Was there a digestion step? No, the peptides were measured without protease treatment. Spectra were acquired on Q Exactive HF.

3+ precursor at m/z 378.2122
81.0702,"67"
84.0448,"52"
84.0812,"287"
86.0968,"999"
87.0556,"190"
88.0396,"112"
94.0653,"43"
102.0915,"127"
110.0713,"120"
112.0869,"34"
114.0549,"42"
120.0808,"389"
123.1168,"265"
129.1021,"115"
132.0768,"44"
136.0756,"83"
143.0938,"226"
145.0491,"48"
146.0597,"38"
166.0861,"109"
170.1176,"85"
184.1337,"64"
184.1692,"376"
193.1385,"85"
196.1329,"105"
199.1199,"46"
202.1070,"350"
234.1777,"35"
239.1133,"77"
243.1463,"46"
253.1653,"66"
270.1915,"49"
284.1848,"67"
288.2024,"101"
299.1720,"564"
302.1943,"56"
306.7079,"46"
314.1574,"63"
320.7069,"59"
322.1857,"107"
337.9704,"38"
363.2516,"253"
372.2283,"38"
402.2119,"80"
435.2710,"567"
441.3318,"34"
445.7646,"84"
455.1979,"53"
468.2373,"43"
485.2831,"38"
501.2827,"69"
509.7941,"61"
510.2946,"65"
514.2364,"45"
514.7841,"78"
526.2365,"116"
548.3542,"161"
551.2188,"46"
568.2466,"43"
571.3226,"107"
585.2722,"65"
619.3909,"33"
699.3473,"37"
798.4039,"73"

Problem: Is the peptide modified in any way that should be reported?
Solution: None to report.

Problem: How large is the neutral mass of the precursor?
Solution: With 1.00728 as the proton mass, (m/z − 1.00728) × 3 = 1131.615 Da.

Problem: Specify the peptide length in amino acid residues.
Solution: 9 amino acid residues.

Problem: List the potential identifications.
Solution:
1) NQRDALIRF	high, 99%

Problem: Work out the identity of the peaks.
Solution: {"166.0861": "y1 +F", "322.1857": "y2 +R", "435.2710": "y3 +I", "548.3542": "y4 +L", "619.3909": "y5 +A", "445.7646": "y7²⁺ +RD", "509.7941": "y8²⁺ +Q", "514.2364": "b4", "585.2722": "b5 +A", "501.2827": "y8-NH3²⁺", "568.2466": "b5-NH3", "87.0556": "a1", "84.0448": "Q-NH3 immonium", "86.0968": "L/I immonium", "88.0396": "D immonium", "112.0869": "R-NH3 immonium", "120.0808": "F immonium", "510.2946": "y8²⁺ M+1"}